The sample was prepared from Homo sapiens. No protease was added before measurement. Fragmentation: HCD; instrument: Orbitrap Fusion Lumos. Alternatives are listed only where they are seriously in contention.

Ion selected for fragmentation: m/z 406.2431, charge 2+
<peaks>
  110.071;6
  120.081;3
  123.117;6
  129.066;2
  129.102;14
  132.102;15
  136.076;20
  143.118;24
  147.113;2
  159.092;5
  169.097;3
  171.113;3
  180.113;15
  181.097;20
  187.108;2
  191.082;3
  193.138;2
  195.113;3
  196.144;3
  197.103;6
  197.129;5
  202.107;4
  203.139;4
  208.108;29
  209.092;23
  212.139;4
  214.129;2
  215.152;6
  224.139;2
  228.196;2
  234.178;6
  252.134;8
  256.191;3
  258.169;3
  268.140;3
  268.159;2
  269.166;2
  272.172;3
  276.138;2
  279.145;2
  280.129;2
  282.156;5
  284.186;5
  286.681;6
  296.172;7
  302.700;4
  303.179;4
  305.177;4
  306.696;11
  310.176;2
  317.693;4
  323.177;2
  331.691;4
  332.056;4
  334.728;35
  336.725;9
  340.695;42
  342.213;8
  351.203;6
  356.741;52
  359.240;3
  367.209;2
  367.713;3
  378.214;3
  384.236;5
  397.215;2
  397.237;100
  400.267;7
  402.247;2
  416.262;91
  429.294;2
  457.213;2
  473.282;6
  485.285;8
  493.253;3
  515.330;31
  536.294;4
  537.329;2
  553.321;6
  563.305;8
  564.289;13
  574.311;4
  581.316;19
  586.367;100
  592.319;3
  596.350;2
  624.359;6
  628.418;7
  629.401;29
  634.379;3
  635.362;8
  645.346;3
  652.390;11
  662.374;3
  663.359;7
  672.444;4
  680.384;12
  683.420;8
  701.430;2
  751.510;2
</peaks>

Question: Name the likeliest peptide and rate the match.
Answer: QPAVGRAL (high, 99%)

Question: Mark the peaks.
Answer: 132.10 is y1, 143.12 is internal AV-CO, 169.10 is internal PA, 171.11 is internal AV, 203.14 is y2, 208.11 is b2-H2O, 209.09 is b2-NH3, 214.13 is internal GR, 258.17 is y5 2+, 279.15 is b3-H2O, 280.13 is b3-NH3, 296.17 is b6-H2O 2+, 305.18 is b6 2+, 331.69 is b7-H2O 2+, 340.70 is b7 2+, 342.21 is y7 2+, 359.24 is y3, 378.21 is b4-H2O, 384.24 is internal AVGR, 397.24 is p-H2O 2+, 416.26 is y4, 515.33 is y5, 586.37 is y6, 592.32 is b6-NH3, 652.39 is a7, 662.37 is b7-H2O, 663.36 is b7-NH3, 680.38 is b7, 683.42 is y7

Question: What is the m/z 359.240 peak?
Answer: The ion at m/z 359.240 is y3, corresponding to the last 3 residues (RAL), charge 1+.

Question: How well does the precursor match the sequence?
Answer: The error is +0.6 ppm relative to the theoretical m/z of 406.2429.